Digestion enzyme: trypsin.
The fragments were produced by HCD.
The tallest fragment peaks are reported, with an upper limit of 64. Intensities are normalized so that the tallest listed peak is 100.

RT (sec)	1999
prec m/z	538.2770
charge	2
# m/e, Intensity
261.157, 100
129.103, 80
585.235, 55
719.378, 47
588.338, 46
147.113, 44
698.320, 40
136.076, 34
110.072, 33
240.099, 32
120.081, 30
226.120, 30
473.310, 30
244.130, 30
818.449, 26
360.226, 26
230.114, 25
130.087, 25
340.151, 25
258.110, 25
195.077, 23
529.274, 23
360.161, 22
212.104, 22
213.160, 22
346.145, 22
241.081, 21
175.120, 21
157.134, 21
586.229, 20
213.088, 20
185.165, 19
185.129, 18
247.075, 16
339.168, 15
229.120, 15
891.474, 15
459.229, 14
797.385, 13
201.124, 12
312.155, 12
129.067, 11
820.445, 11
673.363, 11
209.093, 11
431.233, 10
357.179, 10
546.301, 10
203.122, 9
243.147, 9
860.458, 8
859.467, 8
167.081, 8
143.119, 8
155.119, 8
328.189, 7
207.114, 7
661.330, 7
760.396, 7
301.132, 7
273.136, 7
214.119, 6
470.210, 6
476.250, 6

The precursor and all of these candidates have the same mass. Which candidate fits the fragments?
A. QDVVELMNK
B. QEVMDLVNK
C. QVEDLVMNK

Best fit: B
Per candidate, the matched b and y ions number 2 for A, 9 for B and 4 for C.

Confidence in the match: 0.99
Peaks accounted for:
* 129.103 = y1-H2O
* 130.087 = y1-NH3
* 147.113 = y1
* 185.165 = int. LV-CO
* 201.124 = int. EV-CO
* 213.160 = int. LV
* 214.119 = int. VN
* 229.120 = int. EV
* 230.114 = a2
* 240.099 = b2-H2O
* 241.081 = b2-NH3
* 243.147 = y2-H2O
* 244.130 = y2-NH3
* 247.075 = int. MD
* 258.110 = b2
* 261.157 = y2
* 328.189 = int. DLV
* 339.168 = b3-H2O
* 340.151 = b3-NH3
* 346.145 = int. VMD
* 357.179 = b3
* 360.161 = int. EVM
* 360.226 = y3
* 459.229 = int. VMDL
* 470.210 = b4-H2O
* 473.310 = y4
* 529.274 = precursor-H2O^2+
* 585.235 = b5-H2O
* 588.338 = y5
* 698.320 = b6-H2O
* 719.378 = y6
* 797.385 = b7-H2O
* 818.449 = y7